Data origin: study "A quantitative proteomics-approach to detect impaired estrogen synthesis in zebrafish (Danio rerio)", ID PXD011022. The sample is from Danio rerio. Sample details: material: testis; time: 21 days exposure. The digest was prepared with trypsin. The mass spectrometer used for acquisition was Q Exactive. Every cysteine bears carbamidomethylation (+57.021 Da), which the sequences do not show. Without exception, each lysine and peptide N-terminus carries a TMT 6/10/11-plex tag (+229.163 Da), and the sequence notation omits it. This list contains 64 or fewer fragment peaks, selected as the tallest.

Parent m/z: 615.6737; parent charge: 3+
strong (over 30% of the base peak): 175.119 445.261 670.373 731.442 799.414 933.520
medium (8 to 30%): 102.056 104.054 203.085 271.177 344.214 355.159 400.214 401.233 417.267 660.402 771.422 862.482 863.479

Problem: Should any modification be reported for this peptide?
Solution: No, nothing to report.

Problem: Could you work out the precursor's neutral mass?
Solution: Applying (m/z − 1.00728) × 3 yields 1843.999 Da.

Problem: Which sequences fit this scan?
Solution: NTPQEIAMATVTALR
Assignment confidence: 0.99
Close rivals: n/a

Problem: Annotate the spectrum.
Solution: 445.261 b2, 799.414 b5, 670.373 b4, 933.520 y9, 731.442 y7, 175.119 y1, 344.214 b1, 660.402 y6, 771.422 a5, 203.085 int. AM, 862.482 y8, 417.267 a2, 104.054 immonium M, 271.177 y2-NH3, 355.159 int. PQE, 102.056 immonium E

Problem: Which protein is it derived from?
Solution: Fructose-bisphosphate aldolase (aldoaa, Q803Q7), residues 244 to 258.

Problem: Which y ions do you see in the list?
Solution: y1, y6, y7, y8 and y9.

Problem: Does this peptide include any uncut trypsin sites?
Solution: No.

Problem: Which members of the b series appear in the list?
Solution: b1, b2, b4 and b5.